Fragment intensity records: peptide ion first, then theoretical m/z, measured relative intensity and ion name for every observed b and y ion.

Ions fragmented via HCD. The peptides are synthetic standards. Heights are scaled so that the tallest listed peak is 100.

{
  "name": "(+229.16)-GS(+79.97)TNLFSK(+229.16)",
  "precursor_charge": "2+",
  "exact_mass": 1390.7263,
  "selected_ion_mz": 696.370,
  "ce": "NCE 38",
  "peakList": [[287.192,70,"b1"],[376.276,80,"y1"],[454.190,10,"b2"],[463.308,100,"y2"],[610.376,75,"y3"],[669.281,10,"b4"],[723.460,27,"y4"],[782.365,8,"b5"],[837.503,18,"y5"],[929.433,3,"b6"],[938.551,19,"y6"]]
}

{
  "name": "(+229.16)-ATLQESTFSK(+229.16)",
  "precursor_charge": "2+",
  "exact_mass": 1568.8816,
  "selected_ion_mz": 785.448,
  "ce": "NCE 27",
  "peakList": [[301.207,69,"b1"],[376.276,85,"y1"],[402.255,48,"b2"],[463.308,45,"y2"],[515.339,72,"b3"],[610.376,31,"y3"],[643.398,40,"b4"],[711.424,32,"y4"],[772.440,57,"b5"],[798.456,100,"y5"],[859.472,31,"b6"],[927.498,61,"y6"],[960.520,30,"b7"],[1055.557,50,"y7"],[1168.641,24,"y8"],[1194.620,30,"b9"],[1269.689,66,"y9"]]
}

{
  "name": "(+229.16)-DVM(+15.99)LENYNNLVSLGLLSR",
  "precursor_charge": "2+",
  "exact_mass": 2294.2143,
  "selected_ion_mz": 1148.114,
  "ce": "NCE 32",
  "peakList": [[175.119,34,"y1"],[262.151,17,"y2"],[345.197,100,"b1"],[375.235,16,"y3"],[444.266,76,"b2"],[488.319,7,"y4"],[545.341,55,"y5"],[591.301,38,"b3"],[658.425,19,"y6"],[704.385,23,"b4"],[745.457,76,"y7"],[833.428,28,"b5"],[844.525,29,"y8"],[947.471,18,"b6"],[957.609,12,"y9"],[1071.652,17,"y10"],[1110.534,10,"b7"],[1185.695,27,"y11"],[1348.758,18,"y12"],[1451.704,7,"b10"],[1462.801,29,"y13"],[1550.772,7,"b11"],[1591.844,12,"y14"],[1704.928,8,"y15"]]
}

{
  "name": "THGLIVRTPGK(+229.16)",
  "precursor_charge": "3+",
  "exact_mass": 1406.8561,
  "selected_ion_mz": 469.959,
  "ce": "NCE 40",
  "peakList": [[239.114,50,"b2"],[265.679,8,"y3^2+"],[296.135,13,"b3"],[316.202,2,"y4^2+"],[376.276,16,"y1"],[394.253,3,"y5^2+"],[409.219,4,"b4"],[433.297,18,"y2"],[443.787,7,"y6^2+"],[500.329,14,"y7^2+"],[530.350,59,"y3"],[556.871,17,"y8^2+"],[585.382,100,"y9^2+"],[631.398,24,"y4"],[653.911,2,"y10^2+"],[787.499,1,"y5"],[999.651,1,"y7"]]
}

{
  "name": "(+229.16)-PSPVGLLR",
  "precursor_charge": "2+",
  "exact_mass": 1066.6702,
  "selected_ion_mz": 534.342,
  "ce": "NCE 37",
  "peakList": [[175.119,100,"y1"],[288.203,7,"y2"],[414.255,14,"b2"],[610.376,9,"b4"],[654.430,19,"y6"],[667.398,46,"b5"],[741.462,11,"y7"],[780.482,47,"b6"],[893.566,22,"b7"]]
}

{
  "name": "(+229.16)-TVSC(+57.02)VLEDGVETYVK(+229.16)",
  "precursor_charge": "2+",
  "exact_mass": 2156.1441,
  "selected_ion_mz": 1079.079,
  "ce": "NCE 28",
  "peakList": [[376.276,75,"y1"],[430.286,25,"b2"],[776.417,25,"b5"],[1018.544,25,"b7"],[1024.588,100,"y7"],[1133.571,100,"b8"],[1268.657,25,"y9"],[1381.741,25,"y10"]]
}

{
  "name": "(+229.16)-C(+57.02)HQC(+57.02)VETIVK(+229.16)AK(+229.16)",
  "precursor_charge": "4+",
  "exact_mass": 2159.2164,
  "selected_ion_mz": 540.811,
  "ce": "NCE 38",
  "peakList": [[264.134,11,"b2^2+"],[328.163,53,"b3^2+"],[376.276,48,"y1"],[390.201,21,"b1"],[402.789,26,"y3^2+"],[408.178,61,"b4^2+"],[447.313,21,"y2"],[452.323,52,"y4^2+"],[457.712,10,"b5^2+"],[508.865,28,"y5^2+"],[522.234,15,"b6^2+"],[527.260,50,"b2"],[559.389,61,"y6^2+"],[623.910,100,"y7^2+"],[655.318,16,"b3"],[673.445,39,"y8^2+"],[753.460,22,"y9^2+"]]
}

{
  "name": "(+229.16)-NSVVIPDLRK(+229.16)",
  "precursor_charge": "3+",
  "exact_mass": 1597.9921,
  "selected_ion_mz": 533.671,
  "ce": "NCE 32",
  "peakList": [[323.234,100,"y3^2+"],[344.213,1,"b1"],[376.276,2,"y1"],[431.245,1,"b2"],[530.314,5,"b3"],[628.400,2,"y9^2+"],[629.382,9,"b4"],[742.466,9,"b5"],[857.541,1,"y5"],[954.546,24,"b7"]]
}

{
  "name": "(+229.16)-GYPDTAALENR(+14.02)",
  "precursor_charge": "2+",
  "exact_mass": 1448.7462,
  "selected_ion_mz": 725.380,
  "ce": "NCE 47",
  "peakList": [[189.135,68,"y1"],[287.192,100,"b1"],[303.178,41,"y2"],[394.717,2,"y7^2+"],[432.220,3,"y3"],[450.255,48,"b2"],[545.304,3,"y4"],[616.341,3,"y5"],[662.335,37,"b4"],[687.378,4,"y6"],[763.382,17,"b5"],[788.426,17,"y7"],[834.419,16,"b6"],[903.453,3,"y8"],[905.457,10,"b7"],[1000.506,4,"y9"],[1018.541,1,"b8"]]
}

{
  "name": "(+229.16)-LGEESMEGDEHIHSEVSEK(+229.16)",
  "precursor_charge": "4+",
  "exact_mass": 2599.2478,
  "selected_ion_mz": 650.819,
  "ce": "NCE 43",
  "peakList": [[343.254,32,"b1"],[376.276,63,"y1"],[400.276,36,"b2"],[505.318,33,"y2"],[522.780,7,"y7^2+"],[529.318,100,"b3"],[592.350,90,"y3"],[647.851,3,"y9^2+"],[658.361,94,"b4"],[691.419,27,"y4"],[722.317,8,"b11^2+"],[745.393,93,"b5"],[798.397,2,"y12^2+"],[820.461,13,"y5"],[876.433,15,"b6"],[907.493,36,"y6"],[1005.476,4,"b7"],[1044.552,30,"y7"],[1157.636,5,"y8"],[1177.524,7,"b9"],[1306.567,9,"b10"]]
}